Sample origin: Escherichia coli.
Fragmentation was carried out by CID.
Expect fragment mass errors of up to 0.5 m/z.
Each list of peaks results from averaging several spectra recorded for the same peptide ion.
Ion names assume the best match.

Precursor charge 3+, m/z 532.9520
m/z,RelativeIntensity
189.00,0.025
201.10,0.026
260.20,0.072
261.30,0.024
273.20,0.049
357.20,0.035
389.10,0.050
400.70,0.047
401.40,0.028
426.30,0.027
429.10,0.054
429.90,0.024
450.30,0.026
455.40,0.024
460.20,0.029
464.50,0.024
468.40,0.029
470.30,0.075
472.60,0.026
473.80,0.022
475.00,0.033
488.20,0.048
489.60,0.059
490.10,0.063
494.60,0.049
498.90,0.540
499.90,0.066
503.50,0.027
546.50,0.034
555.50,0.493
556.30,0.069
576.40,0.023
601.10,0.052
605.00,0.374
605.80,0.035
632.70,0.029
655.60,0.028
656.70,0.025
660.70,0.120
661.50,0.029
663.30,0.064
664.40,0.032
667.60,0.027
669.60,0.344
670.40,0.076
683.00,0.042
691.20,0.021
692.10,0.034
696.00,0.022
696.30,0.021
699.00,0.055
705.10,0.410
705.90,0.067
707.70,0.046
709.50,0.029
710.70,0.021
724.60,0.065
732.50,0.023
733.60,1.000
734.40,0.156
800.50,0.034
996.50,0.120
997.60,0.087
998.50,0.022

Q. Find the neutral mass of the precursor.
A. Subtract 1.00728 from the m/z and multiply the result by 3: 1595.834 Da.

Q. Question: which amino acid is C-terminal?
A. Lysine, symbol K.

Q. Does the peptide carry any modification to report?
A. Negative.

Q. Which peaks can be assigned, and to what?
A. y6 (576.40), y7 +S (663.30), y8 +H (800.50), y8^2 (400.70), y9^2 +V (450.30), y10 +P (996.50), y10^2 (498.90), y11^2 +I (555.50), y12^2 +V (605.00), y14^2 +AE (705.10), y15^2 +G (733.60), b2 +MG (189.00), b4 +AE (389.10), b5 +V (488.20), y13^2 or b14^2 (669.60), y7+i (664.40), y10+i (997.60)

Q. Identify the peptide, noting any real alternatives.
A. MGAEVIPVHSGSATLK - 99%

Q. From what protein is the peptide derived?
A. Tryptophan synthase beta chain (trpB, P0A879), residues 152 to 167.

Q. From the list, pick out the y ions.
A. y6, y7, y8, y9, y10, y11, y12, y14 and y15.

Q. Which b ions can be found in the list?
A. b2, b4 and b5.